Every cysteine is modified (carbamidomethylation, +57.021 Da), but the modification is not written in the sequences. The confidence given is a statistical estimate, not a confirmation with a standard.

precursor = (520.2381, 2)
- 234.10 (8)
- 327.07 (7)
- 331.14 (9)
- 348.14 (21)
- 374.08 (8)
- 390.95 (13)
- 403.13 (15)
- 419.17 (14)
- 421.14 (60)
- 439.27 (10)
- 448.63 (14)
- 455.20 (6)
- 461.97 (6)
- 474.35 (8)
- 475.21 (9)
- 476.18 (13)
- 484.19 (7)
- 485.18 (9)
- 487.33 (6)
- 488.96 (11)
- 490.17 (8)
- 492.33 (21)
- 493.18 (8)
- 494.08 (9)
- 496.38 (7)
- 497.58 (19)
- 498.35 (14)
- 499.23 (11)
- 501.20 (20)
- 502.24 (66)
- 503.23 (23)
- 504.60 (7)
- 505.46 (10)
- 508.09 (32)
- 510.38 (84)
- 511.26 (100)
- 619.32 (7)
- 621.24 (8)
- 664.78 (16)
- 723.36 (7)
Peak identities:
234.10: y2
331.14: y3-NH3
348.14: y3
403.13: b3-H2O
419.17: y4
421.14: b3
448.63: y8 2+
511.26: prec-H2O 2+
619.32: y6
621.24: b5
Leading candidate: [+27.9949]-DYNVTANSK
Match probability: 0.90
Other contenders: none found
Intensity explained: 35%; Cleavages seen: 5 of 8; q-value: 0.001; Protein: L-lactate dehydrogenase A chain (LDHA, P00338); Taxon: Homo sapiens

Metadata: This sample is of Homo sapiens origin. Recorded for this sample: material: cells; genotype: Flag-p62 K264Q (acetylation-mimic) expression; treatment: pull-down bait Flag-p62-K264Q; extract: Flag-M2 affinity purification. Cleaved with trypsin. Spectra were recorded on LTQ Orbitrap Elite using CID fragmentation. Expect fragment mass errors of up to 0.5 m/z.